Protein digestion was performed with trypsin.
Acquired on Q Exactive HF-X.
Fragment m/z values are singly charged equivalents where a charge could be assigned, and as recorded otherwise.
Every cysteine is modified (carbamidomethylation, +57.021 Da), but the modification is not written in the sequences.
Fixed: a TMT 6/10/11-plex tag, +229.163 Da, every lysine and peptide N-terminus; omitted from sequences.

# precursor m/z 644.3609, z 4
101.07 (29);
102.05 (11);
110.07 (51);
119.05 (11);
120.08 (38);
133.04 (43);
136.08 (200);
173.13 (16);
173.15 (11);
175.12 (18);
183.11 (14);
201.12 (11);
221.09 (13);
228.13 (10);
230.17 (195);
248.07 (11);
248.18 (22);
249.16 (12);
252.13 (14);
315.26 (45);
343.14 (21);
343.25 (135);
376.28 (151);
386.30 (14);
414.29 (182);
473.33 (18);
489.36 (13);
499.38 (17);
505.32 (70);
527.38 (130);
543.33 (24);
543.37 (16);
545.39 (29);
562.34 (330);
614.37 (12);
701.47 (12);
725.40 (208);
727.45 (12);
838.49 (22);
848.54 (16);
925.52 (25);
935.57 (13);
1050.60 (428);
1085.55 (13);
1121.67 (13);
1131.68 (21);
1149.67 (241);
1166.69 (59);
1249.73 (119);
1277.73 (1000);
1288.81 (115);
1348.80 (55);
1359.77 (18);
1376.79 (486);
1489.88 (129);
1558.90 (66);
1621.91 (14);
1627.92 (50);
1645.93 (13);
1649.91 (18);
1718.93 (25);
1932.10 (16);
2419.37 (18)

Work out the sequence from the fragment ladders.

In neutral form, the 4+ precursor at m/z 644.3609 has a mass of 2573.414 Da.

Reading from the C-terminal end, the y series starts at water plus a proton (19.018):
y1 376.28: +357.26 = K(+229.16)
y2 505.32: +129.04 = E
y3 562.34: +57.02 = G
y4 725.40: +163.06 = Y
y5 838.49: +113.09 = L/I
y6 925.52: +87.03 = S
y7 1085.55: +160.03 = C(+57.02)
From the last y ion to the whole peptide (MH+): 1488.87 = residues not identified by this step

Starting from a proton (1.007), the b series reads from the N-terminus:
b2 701.47: +700.46 = possibly K(+229.16) + N, after taking off the terminal +229.16 (order not shown)
b3 848.54: +147.07 = F
b4 935.57: +87.03 = S
b5 1050.60: +115.03 = D
b6 1149.67: +99.07 = V
b7 1277.73: +128.06 = Q
b8 1376.79: +99.06 = V
b9 1489.88: +113.09 = L/I
b10 1649.91: +160.03 = C(+57.02)

Sequence with mass gaps: [700.46]FSDVQVLCSLYGEK. L = Leu or Ile.

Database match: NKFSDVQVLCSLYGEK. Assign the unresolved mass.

700.46 Da is [TMT6plex]-NK[TMT6plex], whose residues add up to 700.464.
The whole peptide comes to 2573.413 Da, against 2573.414 measured.

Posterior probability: 0.99
Identified fragments: 101.07 Imm-Q | 102.05 Imm-E | 120.08 Imm-F | 133.04 Imm-C(cam) | 136.08 Imm-Y | 173.13 int SL-CO | 183.11 int SL-H2O | 201.12 int SL | 221.09 int YG | 228.13 int VQ | 230.17 whole tag | 248.07 int CS | 376.28 y1 | 505.32 y2 | 562.34 y3 | 701.47 b2 | 725.40 y4 | 838.49 y5 | 848.54 b3 | 925.52 y6 | 935.57 b4 | 1050.60 b5 | 1085.55 y7 | 1121.67 a6 | 1149.67 b6 | 1249.73 a7 | 1277.73 b7 | 1348.80 a8 | 1359.77 b8-NH3 | 1376.79 b8 | 1489.88 b9 | 1621.91 a10 | 1649.91 b10 | 1718.93 b11-H2O